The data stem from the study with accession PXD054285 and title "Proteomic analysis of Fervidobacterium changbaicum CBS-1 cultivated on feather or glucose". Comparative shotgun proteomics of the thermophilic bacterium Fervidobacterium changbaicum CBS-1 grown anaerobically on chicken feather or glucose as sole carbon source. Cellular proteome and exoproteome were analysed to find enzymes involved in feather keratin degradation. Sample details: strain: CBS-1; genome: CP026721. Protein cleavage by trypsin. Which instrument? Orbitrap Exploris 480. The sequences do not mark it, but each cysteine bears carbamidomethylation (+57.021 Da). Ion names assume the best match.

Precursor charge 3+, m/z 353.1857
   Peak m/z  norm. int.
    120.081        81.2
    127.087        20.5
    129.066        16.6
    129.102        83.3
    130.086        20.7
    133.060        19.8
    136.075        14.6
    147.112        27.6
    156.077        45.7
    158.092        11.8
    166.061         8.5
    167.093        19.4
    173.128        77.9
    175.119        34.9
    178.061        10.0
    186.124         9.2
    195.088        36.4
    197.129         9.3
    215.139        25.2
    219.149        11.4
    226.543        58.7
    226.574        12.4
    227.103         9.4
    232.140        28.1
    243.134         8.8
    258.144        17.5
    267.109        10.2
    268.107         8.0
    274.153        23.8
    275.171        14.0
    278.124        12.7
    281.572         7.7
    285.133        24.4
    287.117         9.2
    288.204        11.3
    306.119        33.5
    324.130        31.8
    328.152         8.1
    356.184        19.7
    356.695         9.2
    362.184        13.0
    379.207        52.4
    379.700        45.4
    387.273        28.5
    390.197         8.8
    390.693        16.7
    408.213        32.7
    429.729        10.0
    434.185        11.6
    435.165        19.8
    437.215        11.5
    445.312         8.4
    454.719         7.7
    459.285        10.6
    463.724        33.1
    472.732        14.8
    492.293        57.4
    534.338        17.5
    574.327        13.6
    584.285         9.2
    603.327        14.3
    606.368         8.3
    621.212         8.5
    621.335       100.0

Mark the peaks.
621.335 y5
120.081 imm F
492.293 y4
379.207 y3
379.700 y6^2+
175.119 y1
306.119 internal EGH-18
463.724 y8-18^2+
408.213 y7^2+
324.130 internal EGH
232.140 y2
215.139 a2
472.732 y8^2+
603.327 y5-18
362.184 y3-17
158.092 y1-17
437.215 b4
243.134 b2

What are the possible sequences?
  LEGHELFGR | 99%

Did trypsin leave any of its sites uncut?
No missed cleavages.

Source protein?
3-phosphoglycerate dehydrogenase (CBS1_01055, A0ABX5QQ32), residues 132 to 140.

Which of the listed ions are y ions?
y1, y2, y3, y4, y5, y6, y7 and y8.

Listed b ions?
b2 and b4.